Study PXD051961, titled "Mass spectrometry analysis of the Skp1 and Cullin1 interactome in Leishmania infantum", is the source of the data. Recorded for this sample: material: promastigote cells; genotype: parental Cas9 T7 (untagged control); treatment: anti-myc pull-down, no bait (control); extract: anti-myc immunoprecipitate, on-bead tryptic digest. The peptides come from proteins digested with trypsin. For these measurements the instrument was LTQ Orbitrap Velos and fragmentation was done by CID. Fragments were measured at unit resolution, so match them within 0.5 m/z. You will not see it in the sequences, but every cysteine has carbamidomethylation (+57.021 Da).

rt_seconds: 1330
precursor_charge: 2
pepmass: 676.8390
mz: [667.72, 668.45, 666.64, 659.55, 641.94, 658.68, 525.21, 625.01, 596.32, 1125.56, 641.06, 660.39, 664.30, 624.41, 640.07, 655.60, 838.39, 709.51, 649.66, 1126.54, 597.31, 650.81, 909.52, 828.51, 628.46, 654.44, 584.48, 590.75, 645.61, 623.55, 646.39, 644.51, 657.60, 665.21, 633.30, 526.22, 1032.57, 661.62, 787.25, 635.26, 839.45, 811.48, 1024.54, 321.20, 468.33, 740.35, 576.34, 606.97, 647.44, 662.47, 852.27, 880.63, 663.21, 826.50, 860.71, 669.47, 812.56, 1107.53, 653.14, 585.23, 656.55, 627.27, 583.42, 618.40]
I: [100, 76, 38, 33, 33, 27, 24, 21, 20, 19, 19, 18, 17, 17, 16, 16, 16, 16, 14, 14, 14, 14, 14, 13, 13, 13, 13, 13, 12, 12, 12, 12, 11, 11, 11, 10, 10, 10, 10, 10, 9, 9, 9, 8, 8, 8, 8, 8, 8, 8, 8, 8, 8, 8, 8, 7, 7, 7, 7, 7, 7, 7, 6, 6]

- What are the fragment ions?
  - 321.20: y3
- 468.33: y4
- 525.21: y5
- 596.32: y6
- 709.51: y7
- 838.39: y8
- 909.52: y9
- 1024.54: y10
- 1125.56: y11
- 828.51: b8
- 1032.57: b10
- 1107.53: y11-H2O
- 627.27: b6-NH3
- 740.35: b7-NH3
- 811.48: b8-NH3
- 667.72: prec-H2O++
- 526.22: y5 M+1
- 839.45: y8 M+1
- 1126.54: y11 M+1

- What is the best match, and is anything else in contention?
  LNTDAELAGFSSK
Match probability: 0.99

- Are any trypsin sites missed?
  No missed cleavages.